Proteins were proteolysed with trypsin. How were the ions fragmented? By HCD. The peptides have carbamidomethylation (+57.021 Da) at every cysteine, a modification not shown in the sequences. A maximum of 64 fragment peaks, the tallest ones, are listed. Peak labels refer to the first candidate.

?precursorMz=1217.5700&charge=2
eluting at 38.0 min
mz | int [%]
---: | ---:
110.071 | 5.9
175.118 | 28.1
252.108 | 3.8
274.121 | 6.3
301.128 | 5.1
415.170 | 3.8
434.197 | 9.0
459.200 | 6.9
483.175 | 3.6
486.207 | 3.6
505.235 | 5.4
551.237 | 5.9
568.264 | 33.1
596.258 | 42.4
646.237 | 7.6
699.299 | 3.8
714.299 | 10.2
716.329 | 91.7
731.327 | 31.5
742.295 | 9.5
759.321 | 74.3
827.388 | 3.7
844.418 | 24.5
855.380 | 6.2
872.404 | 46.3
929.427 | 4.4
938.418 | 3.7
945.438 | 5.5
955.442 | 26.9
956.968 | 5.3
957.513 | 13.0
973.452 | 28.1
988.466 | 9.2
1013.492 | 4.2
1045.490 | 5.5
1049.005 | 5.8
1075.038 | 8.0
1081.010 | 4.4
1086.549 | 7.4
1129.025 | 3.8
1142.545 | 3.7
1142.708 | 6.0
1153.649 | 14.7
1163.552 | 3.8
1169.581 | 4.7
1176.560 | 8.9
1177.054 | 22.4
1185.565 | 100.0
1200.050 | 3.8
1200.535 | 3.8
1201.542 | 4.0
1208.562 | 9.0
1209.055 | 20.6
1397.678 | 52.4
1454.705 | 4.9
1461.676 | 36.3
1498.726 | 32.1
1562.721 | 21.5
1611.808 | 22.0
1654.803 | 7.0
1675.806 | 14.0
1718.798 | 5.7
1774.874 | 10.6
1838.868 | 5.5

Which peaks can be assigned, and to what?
{"y1 +R": 175.12, "y4 +GSD": 434.20, "y5 +A": 505.24, "y7 +PN": 716.33, "y8 +K": 844.42, "y9 +L": 957.51, "y10 +E": 1086.55, "y13 +PMM(+15.99)": 1461.68, "y14 +T": 1562.72, "y15 +I": 1675.81, "y16 +Y": 1838.87, "y17++ +H": 988.47, "y18++ +N": 1045.49, "y19++ +A": 1081.01, "b2 +IC": 274.12, "b4 +AN": 459.20, "b5 +H": 596.26, "b6 +Y": 759.32, "b7 +I": 872.40, "b8 +T": 973.45, "b10 +PM": 1201.54, "b14": 1718.80, "y7-NH3": 699.30, "y11-CH4SO": 1169.58, "y13-CH4SO": 1397.68, "y14-CH4SO": 1498.73, "y15-CH4SO": 1611.81, "y16-CH4SO": 1774.87, "y18-CH4SO++": 1013.49, "y19-CH4SO++": 1049.01, "b6-NH3": 742.30, "b7-NH3": 855.38, "b8-H2O": 955.44, "b14-CH4SO": 1654.80, "a5": 568.26, "a6": 731.33, "precursor-CH4SO++": 1185.57, "precursor-H2O++": 1208.56, "precursor-NH3++": 1209.06, "internal NH": 252.11, "internal HY": 301.13, "internal NHY": 415.17, "internal CANH": 483.18, "internal ANHY": 486.21, "Imm-H": 110.07}

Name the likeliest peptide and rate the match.
  ICANHYITPMM(+15.99)ELKPNAGSDR: fairly high, 95%
  ICANHYITPM(+15.99)MELKPNAGSDR: very low, 5%

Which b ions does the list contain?
b2, b4, b5, b6, b7, b8, b10 and b14.

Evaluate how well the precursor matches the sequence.
The deviation from the calculated m/z of 1217.5692 is +0.6 ppm.

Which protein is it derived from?
Ran-specific GTPase-activating protein (RANBP1, P43487), residues 98 to 118.